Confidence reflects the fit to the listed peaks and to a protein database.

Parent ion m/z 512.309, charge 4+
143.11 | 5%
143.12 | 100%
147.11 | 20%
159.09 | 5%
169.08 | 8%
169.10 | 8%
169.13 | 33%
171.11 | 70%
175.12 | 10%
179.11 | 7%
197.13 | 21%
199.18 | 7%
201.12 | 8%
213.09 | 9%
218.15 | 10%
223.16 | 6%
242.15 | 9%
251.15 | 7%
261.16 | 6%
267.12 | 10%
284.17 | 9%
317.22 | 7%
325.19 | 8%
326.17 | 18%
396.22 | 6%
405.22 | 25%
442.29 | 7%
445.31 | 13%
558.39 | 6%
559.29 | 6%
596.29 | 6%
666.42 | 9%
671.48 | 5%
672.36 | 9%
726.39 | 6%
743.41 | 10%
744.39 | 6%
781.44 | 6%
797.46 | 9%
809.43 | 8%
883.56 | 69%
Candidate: GLAPVQAYLHIPDIIKVAK (0.99)
Formula: C97H160N24O24
Theoretical neutral mass: 2045.2037 Da
Intensity explained: 77%
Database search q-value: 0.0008
Measured neutral mass: 2045.207 Da
Residues whose order the peaks leave open: G1-L2, P4-I11, P12-D13
Explained peaks:
143.11 | 5% "n/a"
143.12 | 100% "a2"
147.11 | 20% "y1"
159.09 | 5% "n/a"
169.08 | 8% "n/a"
169.10 | 8% "internal AP"
169.13 | 33% "internal PV-CO"
171.11 | 70% "b2"
175.12 | 10% "n/a"
179.11 | 7% "n/a"
197.13 | 21% "internal PV"
199.18 | 7% "n/a"
201.12 | 8% "y2-NH3"
213.09 | 9% "internal PD"
218.15 | 10% "y2"
223.16 | 6% "internal LH-CO"
242.15 | 9% "b3"
251.15 | 7% "internal LH"
261.16 | 6% "n/a"
267.12 | 10% "n/a"
284.17 | 9% "n/a"
317.22 | 7% "y3"
325.19 | 8% "internal PVQ"
326.17 | 18% "internal IPD"
396.22 | 6% "internal APVQ"
405.22 | 25% "n/a"
442.29 | 7% "y8^2+"
445.31 | 13% "y4"
558.39 | 6% "y5"
559.29 | 6% "internal PVQAY"
596.29 | 6% "n/a"
666.42 | 9% "internal PDIIKV"
671.48 | 5% "y6"
672.36 | 9% "internal PVQAYL"
726.39 | 6% "n/a"
743.41 | 10% "n/a"
744.39 | 6% "n/a"
781.44 | 6% "n/a"
797.46 | 9% "n/a"
809.43 | 8% "n/a"
883.56 | 69% "y8"

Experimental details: Source organism: Mus musculus. Sample details: treatment: proximity labeling with Lamp1 bait. Digestion enzyme: trypsin. MS2 spectra: HCD, acquired on Q Exactive.